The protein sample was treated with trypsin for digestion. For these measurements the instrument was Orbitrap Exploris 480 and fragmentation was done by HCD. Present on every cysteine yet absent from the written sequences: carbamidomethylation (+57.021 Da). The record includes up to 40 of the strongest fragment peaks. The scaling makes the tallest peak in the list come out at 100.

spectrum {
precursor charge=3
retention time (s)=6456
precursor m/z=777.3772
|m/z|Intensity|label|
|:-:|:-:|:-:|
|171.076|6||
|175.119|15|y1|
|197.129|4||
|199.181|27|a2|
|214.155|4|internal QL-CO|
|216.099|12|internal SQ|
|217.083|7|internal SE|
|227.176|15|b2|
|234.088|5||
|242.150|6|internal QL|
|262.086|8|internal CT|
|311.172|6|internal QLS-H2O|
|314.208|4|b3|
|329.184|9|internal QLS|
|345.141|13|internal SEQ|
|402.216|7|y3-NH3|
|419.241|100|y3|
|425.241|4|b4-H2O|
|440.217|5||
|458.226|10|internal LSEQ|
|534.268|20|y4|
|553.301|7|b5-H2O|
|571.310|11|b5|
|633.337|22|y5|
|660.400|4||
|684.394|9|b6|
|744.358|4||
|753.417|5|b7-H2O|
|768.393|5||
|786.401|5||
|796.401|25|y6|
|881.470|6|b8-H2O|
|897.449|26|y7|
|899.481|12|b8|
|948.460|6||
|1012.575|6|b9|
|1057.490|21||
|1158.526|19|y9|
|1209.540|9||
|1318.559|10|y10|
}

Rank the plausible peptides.
LLSEQLSQLCTCTYVDPFR (near certain)

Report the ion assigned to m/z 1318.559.
The ion observed at m/z 1318.559 is y10. It represents the last 10 residues (CTCTYVDPFR), charge 1+.

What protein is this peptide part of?
Apolipophorins (A0A8R2AHC4), residues 3281 to 3299 (not unique: other genes encoding it, 2).

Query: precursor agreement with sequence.
Calc. m/z 777.3767, error +0.7 ppm.